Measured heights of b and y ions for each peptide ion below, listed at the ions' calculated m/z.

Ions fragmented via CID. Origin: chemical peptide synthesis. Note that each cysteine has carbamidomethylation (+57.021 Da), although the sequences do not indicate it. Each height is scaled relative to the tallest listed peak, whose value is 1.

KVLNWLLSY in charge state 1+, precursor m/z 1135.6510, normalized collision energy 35
• 341.255: 0.027 b3+
• 455.298: 0.038 b4+
• 495.281: 0.010 y4+
• 641.377: 0.144 b5+
• 681.361: 0.035 y5+
• 754.461: 0.503 b6+
• 795.404: 0.017 y6+
• 867.545: 1.000 b7+
• 908.488: 0.030 y7+
• 954.577: 0.853 b8+
• 1007.556: 0.005 y8+

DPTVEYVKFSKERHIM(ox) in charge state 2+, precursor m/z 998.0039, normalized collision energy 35
• 314.135: 0.001 b3+
• 413.203: 0.003 b4+
• 416.196: 0.015 y3+
• 532.271: 0.001 y8++
• 540.274: 0.001 b9++
• 542.246: 0.016 b5+
• 572.297: 0.041 y4+
• 596.319: 0.004 y9++
• 701.340: 0.032 y5+
• 705.309: 0.046 b6+
• 712.359: 0.002 b12++
• 727.385: 0.021 y11++
• 790.409: 0.003 b13++
• 791.906: 0.026 y12++
• 804.377: 0.051 b7+
• 829.435: 0.020 y6+
• 841.440: 0.025 y13++
• 858.939: 0.052 b14++
• 891.964: 0.061 y14++
• 915.481: 0.296 b15++
• 916.467: 0.083 y7+
• 932.472: 0.020 b8+
• 940.490: 1.000 y15++

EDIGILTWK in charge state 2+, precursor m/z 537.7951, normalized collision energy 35
• 245.077: 0.036 b2+
• 333.192: 0.068 y2+
• 358.161: 0.032 b3+
• 359.218: 0.005 y6++
• 415.182: 0.006 b4+
• 415.760: 0.067 y7++
• 434.240: 0.220 y3+
• 473.274: 0.001 y8++
• 528.266: 0.151 b5+
• 547.324: 1.000 y4+
• 641.350: 0.025 b6+
• 660.408: 0.040 y5+
• 717.429: 0.221 y6+
• 742.398: 0.011 b7+
• 830.513: 0.051 y7+
• 928.477: 0.007 b8+
• 945.540: 0.002 y8+

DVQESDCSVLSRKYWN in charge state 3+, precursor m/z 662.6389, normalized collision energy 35
• 215.103: 0.043 b2+
• 319.140: 0.003 y2+
• 343.161: 0.042 b3+
• 383.703: 0.003 y5++
• 427.219: 0.020 y6++
• 472.204: 0.044 b4+
• 482.203: 0.005 y3+
• 483.761: 0.035 y7++
• 533.296: 0.016 y8++
• 559.236: 0.017 b5+
• 576.812: 0.027 y9++
• 610.298: 0.011 y4+
• 656.827: 0.001 y10++
• 674.263: 0.005 b6+
• 688.809: 0.006 b12++
• 714.340: 0.131 y11++
• 752.857: 0.007 b13++
• 757.856: 0.250 y12++
• 766.399: 0.008 y5+
• 822.378: 0.799 y13++
• 834.293: 0.012 b7+
• 834.388: 0.012 b14++
• 853.432: 0.005 y6+
• 886.407: 1.000 y14++
• 921.325: 0.002 b8+
• 927.428: 0.030 b15++
• 966.516: 0.003 y7+
• 1020.394: 0.003 b9+
• 1065.584: 0.003 y8+
• 1133.478: 0.002 b10+
• 1152.616: 0.001 y9+
• 1220.510: 0.001 b11+
• 1312.647: 0.001 y10+
• 1376.611: 0.001 b12+

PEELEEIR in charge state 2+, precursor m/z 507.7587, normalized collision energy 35
• 175.119: 0.055 y1+
• 227.103: 0.336 b2+
• 273.648: 0.001 y4++
• 288.203: 0.462 y2+
• 330.190: 0.003 y5++
• 356.145: 0.263 b3+
• 417.246: 0.159 y3+
• 459.232: 0.002 y7++
• 469.229: 0.153 b4+
• 546.288: 0.307 y4+
• 598.272: 0.066 b5+
• 659.372: 0.370 y5+
• 727.314: 0.259 b6+
• 788.415: 1.000 y6+
• 840.399: 0.034 b7+
• 917.457: 0.262 y7+

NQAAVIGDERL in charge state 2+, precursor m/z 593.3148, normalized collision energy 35
• 243.109: 0.291 b2+
• 288.203: 0.072 y2+
• 314.146: 0.252 b3+
• 385.183: 0.322 b4+
• 401.227: 0.005 y7++
• 417.246: 1.000 y3+
• 436.745: 0.003 y8++
• 472.264: 0.003 y9++
• 484.251: 0.484 b5+
• 527.767: 0.600 b10++
• 532.273: 0.190 y4+
• 536.293: 0.028 y10++
• 589.294: 0.006 y5+
• 597.336: 0.008 b6+
• 654.357: 0.072 b7+
• 702.378: 0.876 y6+
• 769.384: 0.070 b8+
• 801.446: 0.507 y7+
• 872.484: 0.415 y8+
• 898.427: 0.033 b9+
• 943.521: 0.588 y9+
• 1054.528: 0.004 b10+
• 1071.579: 0.001 y10+

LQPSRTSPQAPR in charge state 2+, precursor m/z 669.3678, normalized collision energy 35
• 242.150: 0.162 b2+
• 272.172: 0.187 y2+
• 328.180: 0.002 y6++
• 339.203: 0.002 b3+
• 342.195: 0.023 b6++
• 343.209: 0.093 y3+
• 426.235: 0.013 b4+
• 434.238: 0.006 b8++
• 456.754: 0.037 y8++
• 471.267: 0.026 y4+
• 498.267: 0.012 b9++
• 500.270: 0.031 y9++
• 533.786: 0.040 b10++
• 548.797: 1.000 y10++
• 568.320: 0.410 y5+
• 582.312: 0.190 b11++
• 582.336: 0.190 b5+
• 612.826: 0.088 y11++
• 655.352: 0.398 y6+
• 683.383: 0.040 b6+
• 756.400: 0.585 y7+
• 770.416: 0.113 b7+
• 867.468: 0.020 b8+
• 912.501: 0.007 y8+
• 995.527: 0.183 b9+
• 999.533: 0.013 y9+
• 1066.564: 0.532 b10+
• 1096.586: 0.154 y10+
• 1163.617: 0.128 b11+